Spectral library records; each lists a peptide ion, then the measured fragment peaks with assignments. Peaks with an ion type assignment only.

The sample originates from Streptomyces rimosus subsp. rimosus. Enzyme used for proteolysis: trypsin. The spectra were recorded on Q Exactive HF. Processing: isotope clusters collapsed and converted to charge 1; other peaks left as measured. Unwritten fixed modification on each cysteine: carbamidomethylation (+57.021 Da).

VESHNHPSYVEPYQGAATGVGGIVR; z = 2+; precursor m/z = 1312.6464
453.210 4 b4
501.315 4 y5
567.253 19 b5
676.317 22 a6
686.301 4 b6-H2O
704.311 42 b6
957.550 7 y11
1051.456 6 b9
1086.554 3 y21++
1150.530 10 b10
1279.571 18 b11
1303.652 7 precursor-H2O++
1345.723 43 y14
1474.765 19 y15
1573.834 5 y16
1736.892 6 y17
1823.939 4 y18
1920.985 100 y19
2040.029 4 y20-H2O
2058.026 6 y20
2309.134 4 y22
2396.177 21 y23
Conf.: 99%

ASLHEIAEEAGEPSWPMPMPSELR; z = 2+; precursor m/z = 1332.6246
249.098 2 HE-H2O internal
267.109 6 HE internal
288.204 6 y2
380.194 5 LHE internal
381.225 9 a4
409.221 19 b4
510.271 10 a5
520.251 4 b5-H2O
538.264 58 b5
601.332 19 y5
623.353 6 a6
633.338 5 b6-H2O
651.347 34 b6
694.388 3 a7
704.375 2 b7-H2O
722.385 22 b7
732.370 2 y6
812.396 2 y7-NH3
829.425 31 y7
851.428 21 b8
960.464 3 y8
980.470 20 b9
1040.495 2 y9-NH3
1051.509 17 b10
1057.520 60 y9
1108.528 11 b11
1209.583 7 a12
1219.568 3 b12-H2O
1237.574 37 b12
1243.605 11 y10
1403.658 3 b14-H2O
1427.682 100 y12
1556.741 8 y13
1589.725 6 b15-H2O
1607.745 7 b15
1613.749 38 y14
1666.771 2 y15-H2O
1684.786 34 y15
1795.822 4 y16-H2O
1813.828 28 y16
1835.833 4 b17
1924.857 3 y17-H2O
1942.875 16 y17
1995.897 3 y18-H2O
2013.917 30 y18
2126.997 30 y19
2256.040 18 y20
2393.100 4 y21
Conf.: 99%